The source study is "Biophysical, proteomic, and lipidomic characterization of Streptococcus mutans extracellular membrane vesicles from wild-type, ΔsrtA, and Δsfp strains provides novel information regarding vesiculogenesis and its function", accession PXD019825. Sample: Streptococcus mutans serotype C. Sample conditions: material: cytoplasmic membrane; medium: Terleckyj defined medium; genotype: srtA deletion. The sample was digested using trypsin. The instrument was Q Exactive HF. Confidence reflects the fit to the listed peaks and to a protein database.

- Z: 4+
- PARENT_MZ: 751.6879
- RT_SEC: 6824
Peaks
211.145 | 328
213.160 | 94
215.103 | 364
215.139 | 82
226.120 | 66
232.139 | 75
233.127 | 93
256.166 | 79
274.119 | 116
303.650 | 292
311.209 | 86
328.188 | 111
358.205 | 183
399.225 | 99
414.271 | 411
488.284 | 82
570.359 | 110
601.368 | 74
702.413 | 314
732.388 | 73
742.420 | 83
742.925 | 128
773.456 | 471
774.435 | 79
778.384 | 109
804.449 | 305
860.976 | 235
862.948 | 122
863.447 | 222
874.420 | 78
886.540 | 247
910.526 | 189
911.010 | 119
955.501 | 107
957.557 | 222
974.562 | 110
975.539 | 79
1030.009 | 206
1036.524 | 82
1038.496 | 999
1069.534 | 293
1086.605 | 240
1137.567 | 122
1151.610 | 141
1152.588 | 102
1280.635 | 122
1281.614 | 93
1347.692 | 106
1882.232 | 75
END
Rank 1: VDKHSTGGVGDKVTLILVPLVASFGVPVAK (0.90)
Modifications: none
Molecular formula: C138H231N35O39
Calculated mass: 3002.7168 Da
Error: +1.9 ppm
Bonds covered: 8 of 29
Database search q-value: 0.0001
Protein match: Pyrimidine-nucleoside phosphorylase (IGS65_002650, A0AAX1K3S3)
Observed mass: 3002.722 Da
Order not shown by the fragments: V1-D2, K3-V13, T14-L17, P19-L20, V21-A22, S23-F24, G25-V26, P27-K30
Peak labels: b2 at 215.10, y4 at 414.27, y6 at 570.36, y8 at 804.45, b17 2+ at 860.98, b9-H2O at 863.45, b18 2+ at 910.53, y10-NH3 at 957.56, y10 at 974.56, b13 at 1280.64
Likely also present: DVIAAAGYGQAFTHGIGHGIGLDIHEIPYFGNVEGR/5 at m/z 751.18, with y2 at 232.14, b3 at 328.19, b4 at 399.23, y7 at 778.38, y9 at 1038.50